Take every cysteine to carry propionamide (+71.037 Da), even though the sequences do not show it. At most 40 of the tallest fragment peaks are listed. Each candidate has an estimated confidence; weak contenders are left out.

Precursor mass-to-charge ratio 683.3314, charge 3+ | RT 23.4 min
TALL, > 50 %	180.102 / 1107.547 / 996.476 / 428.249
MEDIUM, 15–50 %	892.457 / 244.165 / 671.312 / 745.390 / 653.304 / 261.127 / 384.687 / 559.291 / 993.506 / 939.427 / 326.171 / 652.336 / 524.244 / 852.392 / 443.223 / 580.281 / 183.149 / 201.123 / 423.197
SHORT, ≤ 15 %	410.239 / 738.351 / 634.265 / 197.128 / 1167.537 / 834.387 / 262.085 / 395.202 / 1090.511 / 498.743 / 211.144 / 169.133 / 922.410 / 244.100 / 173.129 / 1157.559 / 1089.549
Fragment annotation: 443.223: y4, 580.281: y5, 738.351: y7, 852.392: y8, 939.427: y9, 1167.537: y11, 423.197: b4, 524.244: b5, 671.312: b6, 384.687: b7(2+), 996.476: b9, 498.743: b9(2+), 201.123: y2-H2O, 834.387: y8-H2O, 653.304: b6-H2O, 395.202: a4, 326.171: internal PLD
Proposed peptide: GDIHTFPLDLSNSAHHSLS (confidence 0.99)
Modifications: none
Formula: C89H134N26O30
Monoisotopic mass: 2046.9759 Da
Matched intensity: 37%
Neutral mass: 2046.972 Da
Cleavage: one end was not made by the enzyme
Stretches of unproven order: G1-H4, S13-A14, H16-S19

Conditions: The sample was digested using trypsin. Fragmentation was carried out by HCD, with Orbitrap Exploris 240 as the instrument.